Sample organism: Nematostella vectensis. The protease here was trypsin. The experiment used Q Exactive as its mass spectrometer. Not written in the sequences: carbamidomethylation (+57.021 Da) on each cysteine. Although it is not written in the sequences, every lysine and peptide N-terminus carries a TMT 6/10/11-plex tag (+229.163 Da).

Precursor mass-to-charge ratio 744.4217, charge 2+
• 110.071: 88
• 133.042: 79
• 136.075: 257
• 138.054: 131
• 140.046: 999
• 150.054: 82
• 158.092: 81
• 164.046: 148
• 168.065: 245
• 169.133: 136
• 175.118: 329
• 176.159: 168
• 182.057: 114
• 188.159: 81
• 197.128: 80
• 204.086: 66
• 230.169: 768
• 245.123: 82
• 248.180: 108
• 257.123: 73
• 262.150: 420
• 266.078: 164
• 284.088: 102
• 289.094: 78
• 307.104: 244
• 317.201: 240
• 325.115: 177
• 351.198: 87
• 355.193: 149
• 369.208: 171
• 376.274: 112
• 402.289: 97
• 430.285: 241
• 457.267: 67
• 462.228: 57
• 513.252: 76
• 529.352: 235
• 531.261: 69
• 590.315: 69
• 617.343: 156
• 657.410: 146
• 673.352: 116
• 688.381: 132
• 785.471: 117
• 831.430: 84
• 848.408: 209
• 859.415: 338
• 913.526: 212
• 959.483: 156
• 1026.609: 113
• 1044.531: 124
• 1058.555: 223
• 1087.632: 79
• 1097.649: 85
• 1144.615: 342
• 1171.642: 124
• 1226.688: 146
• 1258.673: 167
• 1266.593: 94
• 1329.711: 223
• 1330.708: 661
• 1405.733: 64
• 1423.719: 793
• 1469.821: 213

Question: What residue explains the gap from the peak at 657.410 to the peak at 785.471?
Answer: A gap of 128.061 fits glutamine (Q), residue mass 128.059.

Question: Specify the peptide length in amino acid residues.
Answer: Peptide length = 11 residues.

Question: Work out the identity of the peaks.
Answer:
175.118 → y(1) +R
262.150 → y(2) +S
462.228 → y(4) +AE
831.430 → y(7) +QQI
959.483 → y(8) +Q
1058.555 → y(9) +V
1171.642 → y(10) +I
317.201 → b(1) +S
430.285 → b(2) +I
529.352 → b(3) +V
657.410 → b(4) +Q
785.471 → b(5) +Q
913.526 → b(6) +Q
1026.609 → b(7) +I
1097.649 → b(8) +A
1226.688 → b(9) +E
158.092 → y(1)-17
245.123 → y(2)-17
402.289 → a(2)
230.169 → whole tag

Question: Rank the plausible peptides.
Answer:
- SIVQQQIAESR | secure, 99%

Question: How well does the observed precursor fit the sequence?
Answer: Using the theoretical m/z of 744.4226, one obtains an error of -1.2 ppm.

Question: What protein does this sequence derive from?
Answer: Acyl-CoA dehydrogenase family member 11 (NEMVEDRAFT_v1g164768, A7S026), residues 610 to 620 (not unique: other genes encoding it, 1).